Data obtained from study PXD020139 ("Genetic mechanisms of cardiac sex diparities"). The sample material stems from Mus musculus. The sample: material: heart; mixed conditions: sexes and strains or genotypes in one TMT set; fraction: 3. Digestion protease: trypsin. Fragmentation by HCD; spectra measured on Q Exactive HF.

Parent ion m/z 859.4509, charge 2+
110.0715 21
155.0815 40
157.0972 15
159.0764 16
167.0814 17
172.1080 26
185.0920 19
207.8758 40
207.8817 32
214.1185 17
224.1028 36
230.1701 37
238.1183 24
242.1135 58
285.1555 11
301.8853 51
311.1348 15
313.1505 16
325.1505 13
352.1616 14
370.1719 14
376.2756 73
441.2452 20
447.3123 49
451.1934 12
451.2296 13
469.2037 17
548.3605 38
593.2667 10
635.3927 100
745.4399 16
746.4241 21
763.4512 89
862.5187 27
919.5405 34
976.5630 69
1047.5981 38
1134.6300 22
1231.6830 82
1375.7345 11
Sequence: TGSPGSPSAGGVQSTAK[+229.1629]
Reliability: very strong
Mods: a TMT 6/10/11-plex tag on K17
Calculated monoisotopic mass: 1716.8845 Da
Error: +1.6 ppm
Matched intensity: 78%
Cleavages seen: 13 of 16
Organism: Mus musculus
Order not fixed by the main ion series: T1-G2, S3-P4, G5-S6
Fragment ions: 635.3927 [y4] | 763.4512 [y5] | 1231.6830 [y11] | 376.2756 [y1] | 976.5630 [y8] | 242.1135 [internal GSP] | 447.3123 [y2] | 155.0815 [internal PG] | 548.3605 [y3] | 1047.5981 [y9] | 230.1701 [cleaved tag] | 224.1028 [internal GSP-H2O] | 919.5405 [y7] | 862.5187 [y6] | 1134.6300 [y10] | 746.4241 [y5-NH3] | 185.0920 [internal SP] | 469.2037 [b6-H2O] | 167.0814 [internal SP-H2O] | 214.1185 [internal GGV] | 745.4399 [y5-H2O] | 159.0764 [b2] | 313.1505 [internal PSAG] | 157.0972 [internal GV] | 370.1719 [internal PSAGG] | 325.1505 [b4-H2O] | 1375.7345 [y13] | 285.1555 [internal GVQ]